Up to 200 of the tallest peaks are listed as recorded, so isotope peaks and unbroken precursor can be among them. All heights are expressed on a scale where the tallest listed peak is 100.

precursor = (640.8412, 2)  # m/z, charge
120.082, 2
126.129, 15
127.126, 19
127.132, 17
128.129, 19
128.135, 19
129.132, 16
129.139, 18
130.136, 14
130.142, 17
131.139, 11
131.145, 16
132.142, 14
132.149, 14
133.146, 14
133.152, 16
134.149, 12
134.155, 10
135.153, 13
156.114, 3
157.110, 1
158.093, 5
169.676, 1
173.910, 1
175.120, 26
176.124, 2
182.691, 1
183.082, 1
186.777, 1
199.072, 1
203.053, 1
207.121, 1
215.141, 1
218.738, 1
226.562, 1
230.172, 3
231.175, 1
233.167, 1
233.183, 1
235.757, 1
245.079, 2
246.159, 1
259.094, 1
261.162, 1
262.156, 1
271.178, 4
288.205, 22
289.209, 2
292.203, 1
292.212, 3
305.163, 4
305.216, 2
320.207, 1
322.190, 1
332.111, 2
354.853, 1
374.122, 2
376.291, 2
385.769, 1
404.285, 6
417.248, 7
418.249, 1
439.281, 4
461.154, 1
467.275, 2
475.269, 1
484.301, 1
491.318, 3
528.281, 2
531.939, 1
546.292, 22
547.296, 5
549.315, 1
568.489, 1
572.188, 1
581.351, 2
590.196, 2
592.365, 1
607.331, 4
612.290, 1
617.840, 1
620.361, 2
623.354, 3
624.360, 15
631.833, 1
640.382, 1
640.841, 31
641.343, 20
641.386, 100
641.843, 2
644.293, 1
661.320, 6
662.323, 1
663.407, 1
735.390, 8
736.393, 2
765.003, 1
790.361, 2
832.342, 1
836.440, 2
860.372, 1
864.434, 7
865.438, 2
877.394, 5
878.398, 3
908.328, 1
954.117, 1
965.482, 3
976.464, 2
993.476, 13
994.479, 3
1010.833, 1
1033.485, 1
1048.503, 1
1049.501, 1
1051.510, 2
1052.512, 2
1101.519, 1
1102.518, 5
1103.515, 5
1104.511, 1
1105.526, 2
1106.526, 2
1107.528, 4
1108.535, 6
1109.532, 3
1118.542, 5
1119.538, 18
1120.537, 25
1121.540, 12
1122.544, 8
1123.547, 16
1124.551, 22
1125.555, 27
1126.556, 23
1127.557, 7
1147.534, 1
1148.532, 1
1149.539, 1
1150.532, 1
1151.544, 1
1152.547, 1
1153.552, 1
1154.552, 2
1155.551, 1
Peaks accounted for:
126.129: tag reporter
127.126: tag reporter
127.132: tag reporter
128.129: tag reporter
128.135: tag reporter
129.132: tag reporter
129.139: tag reporter
130.136: tag reporter
130.142: tag reporter
131.139: tag reporter
131.145: tag reporter
132.142: tag reporter
132.149: tag reporter
133.146: tag reporter
133.152: tag reporter
134.149: tag reporter
134.155: tag reporter
135.153: tag reporter
157.110: y_1-H2O+
158.093: y_1-NH3+
175.120: y_1+
176.124: y_1+ isotope
271.178: y_2-NH3+
288.205: y_2+
289.209: y_2+ isotope
305.216: cleaved tag
332.111: SED internal
374.122: EDE internal
376.291: a_1+
404.285: b_1+
417.248: y_3+
418.249: y_3+ isotope
461.154: SEDE internal
491.318: b_2+
528.281: y_4-H2O+
546.292: y_4+
547.296: y_4+ isotope
592.365: a_3+
620.361: b_3+
631.833: parent-H2O++
640.841: parent++
641.343: parent++ isotope
641.843: parent++ 2nd isotope
644.293: y_5-NH3+
661.320: y_5+
662.323: y_5+ isotope
735.390: b_4+
736.393: b_4+ isotope
790.361: y_6+
836.440: a_5+
860.372: y_7-NH3+
864.434: b_5+
865.438: b_5+ isotope
877.394: y_7+
878.398: y_7+ isotope
965.482: a_6+
993.476: b_6+
994.479: b_6+ isotope
Candidate sequences: {"(tmtpro)-VSEDEELR": 0.99}
Elemental formula: C47[13C]7H90N12[15N]2O21
Monoisotopic mass: 1279.6581 Da
Precursor mass error: +7.6 ppm
Matched intensity: 57%
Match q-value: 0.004
Taxon: Mus musculus
Observed mass: 1279.668 Da
Order taken from the database: none

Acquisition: Species sampled: Mus musculus. The sample: run type: fraction series; material: hippocampus; fraction: 7. Protease for the digest: trypsin. Precursors were fragmented using HCD; instrument: Orbitrap Exploris 480.